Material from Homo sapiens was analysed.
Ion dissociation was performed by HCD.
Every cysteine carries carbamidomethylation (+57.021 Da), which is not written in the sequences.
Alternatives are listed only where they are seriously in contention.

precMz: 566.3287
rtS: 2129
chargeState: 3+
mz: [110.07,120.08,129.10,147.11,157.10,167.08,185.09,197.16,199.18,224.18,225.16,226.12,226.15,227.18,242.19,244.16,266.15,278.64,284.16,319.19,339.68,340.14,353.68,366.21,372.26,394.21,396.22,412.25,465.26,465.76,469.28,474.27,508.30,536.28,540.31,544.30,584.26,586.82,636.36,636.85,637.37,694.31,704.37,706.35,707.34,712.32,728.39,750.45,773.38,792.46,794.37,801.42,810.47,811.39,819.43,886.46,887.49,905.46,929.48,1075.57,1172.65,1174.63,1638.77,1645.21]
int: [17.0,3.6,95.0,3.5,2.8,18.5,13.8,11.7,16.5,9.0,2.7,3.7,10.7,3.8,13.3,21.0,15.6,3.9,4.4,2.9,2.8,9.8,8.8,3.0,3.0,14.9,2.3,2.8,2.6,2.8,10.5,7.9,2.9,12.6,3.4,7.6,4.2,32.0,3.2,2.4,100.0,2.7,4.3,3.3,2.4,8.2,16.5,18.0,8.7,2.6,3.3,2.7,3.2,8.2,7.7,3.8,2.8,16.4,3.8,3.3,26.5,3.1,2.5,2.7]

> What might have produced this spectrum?
- KLPSVPSTHLPAGPAPK	high, 99%

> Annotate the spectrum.
147.11: y1 | 244.16: y2 | 412.25: y4 | 469.28: y5 | 540.31: y6 | 637.37: y7 | 319.19: y7^2 | 750.45: y8 | 1172.65: y12 | 586.82: y12^2 | 636.36: y13^2 | 728.39: y15^2 | 242.19: b2 | 810.47: b8 | 474.27: b9^2 | 129.10: y1-H2O | 226.15: y2-H2O | 224.18: b2-H2O | 225.16: b2-NH3 | 792.46: b8-H2O | 465.26: b9-H2O^2 | 465.76: b9-NH3^2 | 157.10: int PS-CO | 167.08: int PS-H2O | 185.09: int PS | 226.12: int PAG | 266.15: int PAP | 284.16: int PSV | 394.21: int PAGPA | 536.28: int PSTHL | 110.07: imm H

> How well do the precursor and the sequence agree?
Compared with the calculated m/z (566.3297), the error amounts to -1.7 ppm.

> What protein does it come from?
Charged multivesicular body protein 4a (CHMP4A, Q9BY43), residues 190 to 206.